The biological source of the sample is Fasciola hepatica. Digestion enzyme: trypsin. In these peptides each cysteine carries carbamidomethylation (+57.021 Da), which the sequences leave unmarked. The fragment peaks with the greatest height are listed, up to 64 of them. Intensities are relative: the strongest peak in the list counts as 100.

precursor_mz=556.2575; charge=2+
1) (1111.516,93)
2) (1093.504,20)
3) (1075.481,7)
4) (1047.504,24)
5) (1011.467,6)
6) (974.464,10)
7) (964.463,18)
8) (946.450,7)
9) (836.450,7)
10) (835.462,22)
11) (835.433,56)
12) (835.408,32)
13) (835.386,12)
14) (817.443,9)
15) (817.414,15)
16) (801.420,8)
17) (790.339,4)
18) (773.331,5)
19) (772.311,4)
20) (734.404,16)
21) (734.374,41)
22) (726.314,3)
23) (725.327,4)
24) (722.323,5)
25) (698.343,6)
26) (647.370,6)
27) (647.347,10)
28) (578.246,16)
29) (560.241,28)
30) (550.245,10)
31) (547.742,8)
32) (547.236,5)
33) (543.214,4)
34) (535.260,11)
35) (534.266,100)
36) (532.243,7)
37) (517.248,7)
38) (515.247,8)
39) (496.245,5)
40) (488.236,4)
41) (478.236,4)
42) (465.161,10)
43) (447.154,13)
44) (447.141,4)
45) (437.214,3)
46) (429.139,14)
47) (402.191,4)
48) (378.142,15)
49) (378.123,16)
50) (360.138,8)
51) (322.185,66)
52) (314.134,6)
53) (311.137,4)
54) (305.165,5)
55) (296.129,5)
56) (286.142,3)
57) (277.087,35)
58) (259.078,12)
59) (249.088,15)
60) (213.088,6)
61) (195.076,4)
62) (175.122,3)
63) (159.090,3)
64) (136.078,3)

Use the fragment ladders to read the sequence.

The precursor is at m/z 556.2575, its charge is 2+, and its neutral mass is 1110.500 Da.

y ions: C-terminus first, starting mass water plus a proton (19.018):
y1 175.122: +156.104 = R
y2 322.185: +147.063 = F
y3 437.214: +115.029 = D
y4 534.266: +97.052 = P
y5 647.347: +113.081 = L/I
y6 734.374: +87.027 = S
y7 835.433: +101.059 = T
y8 964.463: +129.030 = E
Taking the last y ion from MH+ leaves 147.04 = M(+15.99)

b ladder as read from the N-terminus, with a proton (1.007) as the base:
b2 277.087: +276.080 = possibly E + M(+15.99) (order not shown)
b4 465.161: +188.074 = possibly G + M, or S + T (order not shown)
b5 578.246: +113.085 = L/I
b7 790.339: +212.093 = possibly D + P (order not shown)
Between the last b ion and the whole peptide (MH+ - H2O): 303.16 = possibly F + R (order not shown)

The match is the peptide M[Oxidation]ETSIPDFR. Its calculated mass is 1110.502 Da. The masses do not tell L from I, so that choice is not read from the ladders.

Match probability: 99%
Peaks accounted for: 534.266: y4 | 322.185: y2 | 835.433: y7 | 734.374: y6 | 277.087: b2 | 560.241: b5-H2O | 964.463: y8 | 578.246: b5 | 817.414: y7-H2O | 249.088: a2 | 447.154: b4-H2O | 259.078: b2-H2O | 465.161: b4 | 647.347: y5 | 547.742: precursor-NH3 2+ | 517.248: y4-NH3 | 946.450: y8-H2O | 314.134: b3-CH4SO | 305.165: y2-NH3 | 772.311: b7-H2O | 790.339: b7 | 437.214: y3 | 175.122: y1